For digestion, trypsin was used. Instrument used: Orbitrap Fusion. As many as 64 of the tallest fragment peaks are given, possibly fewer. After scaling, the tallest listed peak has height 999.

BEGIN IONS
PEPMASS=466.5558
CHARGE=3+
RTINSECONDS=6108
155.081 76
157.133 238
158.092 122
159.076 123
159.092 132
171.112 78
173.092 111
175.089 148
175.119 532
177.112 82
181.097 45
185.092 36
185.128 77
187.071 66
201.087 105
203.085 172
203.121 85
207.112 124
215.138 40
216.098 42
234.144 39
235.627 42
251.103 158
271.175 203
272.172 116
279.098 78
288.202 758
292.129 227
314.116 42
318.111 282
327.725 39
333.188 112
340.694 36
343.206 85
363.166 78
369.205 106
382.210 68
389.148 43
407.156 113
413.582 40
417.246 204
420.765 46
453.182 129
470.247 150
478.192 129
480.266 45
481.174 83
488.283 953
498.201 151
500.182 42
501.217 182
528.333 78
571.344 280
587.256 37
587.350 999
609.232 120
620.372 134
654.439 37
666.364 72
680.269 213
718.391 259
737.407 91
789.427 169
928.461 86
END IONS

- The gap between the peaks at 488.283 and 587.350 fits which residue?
  The residue mass of valine (V) is 99.068, which matches the gap of 99.067.

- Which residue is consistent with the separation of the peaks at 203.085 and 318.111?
  That is a gap of 115.026, so it matches aspartate (D) (residue mass 115.027).

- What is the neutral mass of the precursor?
  The neutral mass is 1396.646 Da, from (m/z − 1.00728) × 3.

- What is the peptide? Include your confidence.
  MADYQAMVAELR
ID confidence: confident, 99%

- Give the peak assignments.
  {"158.09": "y1-17", "159.08": "AD-28 internal", "171.11": "VA internal", "173.09": "AE-28 internal", "175.09": "a2", "175.12": "y1", "187.07": "AD internal", "201.09": "AE internal", "203.09": "b2", "251.10": "DY-28 internal", "271.18": "y2-17", "279.10": "DY internal", "288.20": "y2", "292.13": "YQ internal", "318.11": "b3", "363.17": "YQA internal", "407.16": "DYQ internal", "417.25": "y3", "453.18": "a4", "478.19": "ADYQ internal", "481.17": "b4", "488.28": "y4", "587.35": "y5", "609.23": "b5", "680.27": "b6", "718.39": "y6", "789.43": "y7"}

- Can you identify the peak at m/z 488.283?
  The peak at m/z 488.283 is assigned to y4, which represents the last 4 residues (AELR), charge 1+.

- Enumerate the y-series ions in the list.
  y1, y2, y3, y4, y5, y6 and y7.

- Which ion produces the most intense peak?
  m/z: 587.350 | Ion: y5 | Description: the last 5 residues (VAELR), charge 1+